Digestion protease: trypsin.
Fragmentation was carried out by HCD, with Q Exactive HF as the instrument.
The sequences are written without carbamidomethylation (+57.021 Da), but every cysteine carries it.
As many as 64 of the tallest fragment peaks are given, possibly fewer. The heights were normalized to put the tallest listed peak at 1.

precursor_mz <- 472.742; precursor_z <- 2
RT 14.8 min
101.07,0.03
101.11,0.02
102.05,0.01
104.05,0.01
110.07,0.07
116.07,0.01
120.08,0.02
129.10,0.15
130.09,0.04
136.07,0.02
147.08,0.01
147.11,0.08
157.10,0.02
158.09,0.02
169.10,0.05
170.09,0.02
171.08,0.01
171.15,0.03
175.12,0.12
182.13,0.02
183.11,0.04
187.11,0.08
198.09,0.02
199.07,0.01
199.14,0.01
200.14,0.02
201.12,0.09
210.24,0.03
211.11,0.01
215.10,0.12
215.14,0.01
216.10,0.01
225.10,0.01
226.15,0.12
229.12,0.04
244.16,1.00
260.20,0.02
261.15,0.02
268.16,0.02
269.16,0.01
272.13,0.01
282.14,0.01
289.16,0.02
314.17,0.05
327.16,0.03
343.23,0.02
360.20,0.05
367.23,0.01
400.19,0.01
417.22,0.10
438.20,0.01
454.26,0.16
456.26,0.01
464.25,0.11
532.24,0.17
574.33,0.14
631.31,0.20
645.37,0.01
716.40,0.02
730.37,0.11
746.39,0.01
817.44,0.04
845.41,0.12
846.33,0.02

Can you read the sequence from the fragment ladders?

For the precursor at m/z 472.742 in charge state 2+, the neutral mass is 943.469 Da.

y-ion series, C-terminus onward, starting at 19.018 (water plus a proton):
y1 175.12: +156.10 = R
y2 289.16: +114.04 = N
y3 417.22: +128.06 = Q
y4 532.24: +115.02 = D
y5 631.31: +99.07 = V
y7 845.41: +214.10 = a gap that could be D + V
From: last y ion; to: whole peptide (MH+); difference: 99.07 = V

Reading from the N-terminal end, the b series starts at a proton (1.007):
b2 215.10: +214.09 = a gap that could be D + V
b3 314.17: +99.07 = V

From b 215.10, y 845.41 and the neutral mass: 115.03 = D

Record: peptide VDVVDQNR, matched; mass 943.472 Da, calculated.

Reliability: 0.99
Fragment matches:
- 175.12: y1
- 289.16: y2
- 417.22: y3
- 532.24: y4
- 631.31: y5
- 845.41: y7
- 215.10: b2
- 314.17: b3
- 158.09: y1-NH3
- 272.13: y2-NH3
- 400.19: y3-NH3
- 187.11: a2
- 101.07: immonium Q